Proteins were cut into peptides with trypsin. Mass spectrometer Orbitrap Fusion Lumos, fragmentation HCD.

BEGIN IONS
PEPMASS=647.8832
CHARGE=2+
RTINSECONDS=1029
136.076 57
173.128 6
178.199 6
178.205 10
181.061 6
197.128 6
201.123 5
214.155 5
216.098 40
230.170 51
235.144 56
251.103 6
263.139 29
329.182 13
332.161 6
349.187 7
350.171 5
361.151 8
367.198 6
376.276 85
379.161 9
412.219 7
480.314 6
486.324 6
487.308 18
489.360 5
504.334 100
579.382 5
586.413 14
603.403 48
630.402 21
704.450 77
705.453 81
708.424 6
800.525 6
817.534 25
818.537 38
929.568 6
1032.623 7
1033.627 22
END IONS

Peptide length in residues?
It has 9 residues.

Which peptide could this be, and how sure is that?
VYSQLTVQK(+229.16) (very high, 99%)

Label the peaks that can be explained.
  376.276 y1
  504.334 y2
  603.403 y3
  704.450 y4
  817.534 y5
  1032.623 y7
  263.139 b2
  350.171 b3
  486.324 y2-H2O
  487.308 y2-NH3
  332.161 b3-H2O
  235.144 a2
  173.128 int(TV-CO)
  201.123 int(TV)
  216.098 int(SQ)
  251.103 int(YS)
  329.182 int(SQL)
  361.151 int(YSQ-H2O)
  379.161 int(YSQ)
  136.076 imm Y
  230.170 whole tag

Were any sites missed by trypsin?
The peptide contains none.

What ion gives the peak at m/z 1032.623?
m/z 1032.623 is y7: the last 7 residues (SQLTVQK), charge 1+.

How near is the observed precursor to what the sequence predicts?
We calculate m/z 647.8820, so the error is +1.8 ppm.